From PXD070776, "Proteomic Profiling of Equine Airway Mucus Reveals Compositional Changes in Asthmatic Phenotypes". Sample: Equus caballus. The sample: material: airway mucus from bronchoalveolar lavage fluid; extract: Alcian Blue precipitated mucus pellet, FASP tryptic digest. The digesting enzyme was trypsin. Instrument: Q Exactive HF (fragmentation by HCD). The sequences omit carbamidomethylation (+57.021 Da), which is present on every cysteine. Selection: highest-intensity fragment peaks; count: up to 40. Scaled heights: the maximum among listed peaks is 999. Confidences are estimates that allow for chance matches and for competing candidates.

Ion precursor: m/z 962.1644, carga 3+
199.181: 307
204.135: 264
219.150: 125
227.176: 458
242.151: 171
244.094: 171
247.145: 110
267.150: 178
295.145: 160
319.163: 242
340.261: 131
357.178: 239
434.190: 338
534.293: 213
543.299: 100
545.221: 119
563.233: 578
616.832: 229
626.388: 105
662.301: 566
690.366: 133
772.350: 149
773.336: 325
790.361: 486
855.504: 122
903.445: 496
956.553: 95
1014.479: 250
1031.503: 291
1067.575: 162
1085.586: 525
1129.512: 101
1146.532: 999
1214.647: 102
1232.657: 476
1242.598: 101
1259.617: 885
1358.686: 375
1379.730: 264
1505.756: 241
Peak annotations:
204.135	y2
319.163	y3
434.190	y4
563.233	y5
662.301	y6
790.361	y7
903.445	y8
1031.503	y9
1146.532	y10
1259.617	y11
1358.686	y12
1505.756	y13
227.176	b2
340.261	b3
626.388	b6
855.504	b8
956.553	b9
1085.586	b10
1232.657	b11
1379.730	b12
545.221	y5-H2O
772.350	y7-H2O
773.336	y7-NH3
1014.479	y9-NH3
1129.512	y10-NH3
1242.598	y11-NH3
1067.575	b10-H2O
1214.647	b11-H2O
199.181	a2
219.150	internal-FV-CO
242.151	internal-IQ
244.094	internal-DQ
247.145	internal-FV
267.150	internal-FF-CO
295.145	internal-FF
357.178	internal-IDQ
Best hit: LIIQGTTQTEFFFVIDQLQVEDDGK
Confidence: high
Mods: none
Chemical formula: C131H202N30O43
Precursor error: +5.9 ppm
Intensity explained: 94%
Source protein: Polymeric immunoglobulin receptor (PIGR, A0A9L0T780)
Location: 294-318
Species: Equus caballus
Precursor neutral mass: 2883.471 Da
Residues the ladder does not order: Q4-T6, T7-Q8, G24-K25